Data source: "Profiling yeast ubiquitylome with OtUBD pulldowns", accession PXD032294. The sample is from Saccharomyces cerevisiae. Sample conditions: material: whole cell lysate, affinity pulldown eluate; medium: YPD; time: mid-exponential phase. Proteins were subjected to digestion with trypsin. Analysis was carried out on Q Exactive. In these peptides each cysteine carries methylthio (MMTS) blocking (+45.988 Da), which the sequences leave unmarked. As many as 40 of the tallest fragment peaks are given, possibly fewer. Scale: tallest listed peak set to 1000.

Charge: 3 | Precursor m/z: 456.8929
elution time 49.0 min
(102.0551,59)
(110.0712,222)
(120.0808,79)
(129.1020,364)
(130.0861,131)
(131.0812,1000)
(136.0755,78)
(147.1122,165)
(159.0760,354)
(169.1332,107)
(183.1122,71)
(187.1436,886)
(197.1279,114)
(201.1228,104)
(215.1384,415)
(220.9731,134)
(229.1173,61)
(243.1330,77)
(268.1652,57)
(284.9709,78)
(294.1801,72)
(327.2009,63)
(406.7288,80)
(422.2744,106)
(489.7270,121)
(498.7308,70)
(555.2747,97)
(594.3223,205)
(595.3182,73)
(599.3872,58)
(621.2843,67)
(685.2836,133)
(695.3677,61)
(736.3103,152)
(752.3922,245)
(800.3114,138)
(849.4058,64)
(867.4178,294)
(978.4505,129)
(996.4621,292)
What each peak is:
a2 131.0812
internal TL-CO 187.1436
internal TL 215.1384
y1-H2O 129.1020
b2 159.0760
y8 867.4178
y9 996.4621
y7 752.3922
y5 594.3223
y1 147.1122
y1-NH3 130.0861
y9-H2O 978.4505
y9-H2O++ 489.7270
internal TL-H2O 197.1279
y3 422.2744
y10++ 555.2747
imm(F) 120.0808
internal LE 243.1330
y2 294.1801
y9++ 498.7308
y8-H2O 849.4058
y6 695.3677
imm(E) 102.0551
Match: SATLEDGTGDKFK
Est. probability: 99%
Close rivals: none in contention
Mods: none | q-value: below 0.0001 | Taxon: Saccharomyces cerevisiae | Neutral mass: 1367.657 Da